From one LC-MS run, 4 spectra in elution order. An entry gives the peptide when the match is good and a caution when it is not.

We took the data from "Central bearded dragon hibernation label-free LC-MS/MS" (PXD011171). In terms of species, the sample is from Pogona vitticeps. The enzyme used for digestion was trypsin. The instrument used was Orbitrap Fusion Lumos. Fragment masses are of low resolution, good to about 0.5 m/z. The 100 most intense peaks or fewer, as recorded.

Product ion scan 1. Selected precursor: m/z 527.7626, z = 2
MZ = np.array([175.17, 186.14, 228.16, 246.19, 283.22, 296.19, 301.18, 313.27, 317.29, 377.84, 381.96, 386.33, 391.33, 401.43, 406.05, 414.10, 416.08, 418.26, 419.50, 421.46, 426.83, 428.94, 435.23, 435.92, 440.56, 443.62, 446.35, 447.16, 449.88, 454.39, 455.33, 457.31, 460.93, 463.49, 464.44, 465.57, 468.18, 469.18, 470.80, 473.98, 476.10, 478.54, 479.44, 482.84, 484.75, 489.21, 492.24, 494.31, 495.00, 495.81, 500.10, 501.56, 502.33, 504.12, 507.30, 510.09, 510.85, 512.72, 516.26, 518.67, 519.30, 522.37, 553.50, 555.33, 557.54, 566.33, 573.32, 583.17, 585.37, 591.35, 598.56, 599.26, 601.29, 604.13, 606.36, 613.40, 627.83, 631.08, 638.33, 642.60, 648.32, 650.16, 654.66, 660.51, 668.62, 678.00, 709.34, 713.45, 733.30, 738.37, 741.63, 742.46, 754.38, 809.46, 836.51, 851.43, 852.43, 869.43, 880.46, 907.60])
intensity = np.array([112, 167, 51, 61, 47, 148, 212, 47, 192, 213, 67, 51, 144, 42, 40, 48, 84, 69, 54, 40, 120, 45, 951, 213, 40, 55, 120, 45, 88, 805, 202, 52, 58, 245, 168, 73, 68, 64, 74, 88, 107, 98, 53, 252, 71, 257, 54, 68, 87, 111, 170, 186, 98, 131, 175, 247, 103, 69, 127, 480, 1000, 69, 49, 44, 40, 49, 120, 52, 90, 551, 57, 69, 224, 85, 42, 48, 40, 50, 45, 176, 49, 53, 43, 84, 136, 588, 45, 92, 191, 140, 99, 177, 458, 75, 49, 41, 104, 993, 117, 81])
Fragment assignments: none made
Top hit: no peptide assigned

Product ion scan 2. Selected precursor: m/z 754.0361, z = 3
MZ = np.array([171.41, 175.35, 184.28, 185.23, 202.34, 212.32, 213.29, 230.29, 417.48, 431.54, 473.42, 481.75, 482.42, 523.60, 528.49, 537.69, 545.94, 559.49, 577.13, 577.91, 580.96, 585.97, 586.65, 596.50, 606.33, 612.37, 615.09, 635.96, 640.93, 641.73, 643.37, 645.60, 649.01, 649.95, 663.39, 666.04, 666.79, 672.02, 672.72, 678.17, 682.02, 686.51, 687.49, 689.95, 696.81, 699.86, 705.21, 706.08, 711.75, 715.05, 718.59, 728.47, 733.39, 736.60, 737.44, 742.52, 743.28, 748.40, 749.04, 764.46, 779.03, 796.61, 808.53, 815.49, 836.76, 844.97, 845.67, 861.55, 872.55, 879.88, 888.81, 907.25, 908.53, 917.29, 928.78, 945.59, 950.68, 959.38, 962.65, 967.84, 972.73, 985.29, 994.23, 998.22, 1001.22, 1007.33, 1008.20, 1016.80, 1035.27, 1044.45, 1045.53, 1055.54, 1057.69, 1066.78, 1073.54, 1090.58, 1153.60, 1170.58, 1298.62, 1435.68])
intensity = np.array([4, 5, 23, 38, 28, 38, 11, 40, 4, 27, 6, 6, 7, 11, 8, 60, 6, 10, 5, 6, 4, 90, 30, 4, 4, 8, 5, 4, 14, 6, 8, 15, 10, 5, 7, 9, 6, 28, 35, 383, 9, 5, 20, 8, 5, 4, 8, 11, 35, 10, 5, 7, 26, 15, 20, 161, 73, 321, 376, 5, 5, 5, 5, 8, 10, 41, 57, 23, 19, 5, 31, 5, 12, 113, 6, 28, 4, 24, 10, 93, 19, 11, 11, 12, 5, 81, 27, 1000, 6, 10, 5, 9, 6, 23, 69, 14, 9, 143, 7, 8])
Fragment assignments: none made
Top hit: unassigned

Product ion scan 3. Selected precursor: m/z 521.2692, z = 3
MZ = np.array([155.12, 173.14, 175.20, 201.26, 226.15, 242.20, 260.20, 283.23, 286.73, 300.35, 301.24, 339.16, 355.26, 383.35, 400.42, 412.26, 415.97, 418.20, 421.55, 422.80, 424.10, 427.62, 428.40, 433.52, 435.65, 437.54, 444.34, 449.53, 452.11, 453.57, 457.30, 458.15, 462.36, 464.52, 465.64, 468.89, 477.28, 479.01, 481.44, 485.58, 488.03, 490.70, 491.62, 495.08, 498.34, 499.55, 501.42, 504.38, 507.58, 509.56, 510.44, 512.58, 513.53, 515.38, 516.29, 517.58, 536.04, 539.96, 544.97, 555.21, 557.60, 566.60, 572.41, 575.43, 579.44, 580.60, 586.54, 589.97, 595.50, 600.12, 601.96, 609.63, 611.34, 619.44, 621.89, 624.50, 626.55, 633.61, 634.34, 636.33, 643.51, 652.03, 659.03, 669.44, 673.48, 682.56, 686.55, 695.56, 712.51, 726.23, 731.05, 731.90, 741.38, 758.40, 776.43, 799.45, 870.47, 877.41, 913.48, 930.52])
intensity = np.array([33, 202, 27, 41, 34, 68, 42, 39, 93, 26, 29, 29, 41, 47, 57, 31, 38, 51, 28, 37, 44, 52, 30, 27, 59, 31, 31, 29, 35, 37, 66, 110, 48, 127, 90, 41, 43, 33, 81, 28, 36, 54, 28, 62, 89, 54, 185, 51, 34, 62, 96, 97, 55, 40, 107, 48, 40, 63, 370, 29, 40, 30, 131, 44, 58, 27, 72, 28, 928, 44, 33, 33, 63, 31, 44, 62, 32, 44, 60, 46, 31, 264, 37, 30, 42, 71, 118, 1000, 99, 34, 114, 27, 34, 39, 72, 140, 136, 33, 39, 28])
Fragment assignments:
y1+ +R: 175.20
y5+: 572.41
y5++: 286.73
y9+: 930.52
y10++ +A: 501.42
y11++ +S: 544.97
y12++ +T: 595.50
y13++ +L: 652.03
y14++ +S: 695.56
y15++ +A: 731.05
b2+ +TA: 173.14
b3+ +S: 260.20
b9+: 776.43
y4-NH3+: 498.34
y14-H2O++: 686.55
Top hit: TASLTSAGSVDGSRPR
Assignment confidence: 0.99
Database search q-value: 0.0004; Source protein: Protein NDRG4 isoform X1 (NDRG4, A0ABM5EU35); Location: 366-381

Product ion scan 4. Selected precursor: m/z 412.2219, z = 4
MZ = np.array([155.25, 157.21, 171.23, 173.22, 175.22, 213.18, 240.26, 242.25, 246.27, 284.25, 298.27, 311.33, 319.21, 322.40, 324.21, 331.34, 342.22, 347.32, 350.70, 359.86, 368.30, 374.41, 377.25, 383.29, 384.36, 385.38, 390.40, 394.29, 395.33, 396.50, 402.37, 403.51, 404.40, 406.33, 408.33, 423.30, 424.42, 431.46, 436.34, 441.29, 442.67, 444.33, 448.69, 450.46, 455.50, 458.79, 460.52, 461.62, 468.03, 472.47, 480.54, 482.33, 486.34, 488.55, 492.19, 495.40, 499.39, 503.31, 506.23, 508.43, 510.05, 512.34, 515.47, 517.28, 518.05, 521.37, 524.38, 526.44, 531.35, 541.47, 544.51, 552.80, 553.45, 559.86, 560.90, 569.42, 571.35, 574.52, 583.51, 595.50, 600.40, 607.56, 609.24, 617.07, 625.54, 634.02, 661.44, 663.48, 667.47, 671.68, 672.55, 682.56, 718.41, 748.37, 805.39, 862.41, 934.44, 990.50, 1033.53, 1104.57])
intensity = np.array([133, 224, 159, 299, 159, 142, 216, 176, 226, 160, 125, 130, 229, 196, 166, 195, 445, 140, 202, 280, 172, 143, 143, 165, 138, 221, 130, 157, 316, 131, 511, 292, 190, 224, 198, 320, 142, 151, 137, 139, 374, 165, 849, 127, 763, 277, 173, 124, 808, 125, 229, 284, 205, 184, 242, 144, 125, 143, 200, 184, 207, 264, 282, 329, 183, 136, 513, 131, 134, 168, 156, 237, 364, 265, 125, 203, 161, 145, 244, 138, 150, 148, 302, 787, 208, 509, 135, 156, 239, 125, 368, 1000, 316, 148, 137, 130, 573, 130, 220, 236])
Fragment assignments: none made
Top hit: not identified